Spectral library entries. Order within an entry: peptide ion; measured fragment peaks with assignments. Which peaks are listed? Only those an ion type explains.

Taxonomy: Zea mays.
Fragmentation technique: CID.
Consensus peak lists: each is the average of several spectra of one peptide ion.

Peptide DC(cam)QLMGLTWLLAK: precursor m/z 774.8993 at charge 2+
	248.066 = 72 a2
	276.060 = 126 b2
	331.228 = 71 y3
	404.115 = 510 b3
	444.310 = 167 y4
	489.204 = 144 a4
	517.199 = 715 b4
	628.358 = 79 y11-18^2+
	630.390 = 138 y5
	648.238 = 121 b5
	705.261 = 71 b6
	731.433 = 383 y6
	766.372 = 39 precursor-17^2+
	844.517 = 143 y7
	901.539 = 999 y8
	1032.576 = 794 y9
	1145.659 = 282 y10
	1273.709 = 97 y11
	1274.728 = 94 y11 iso1
Probability correct: 99%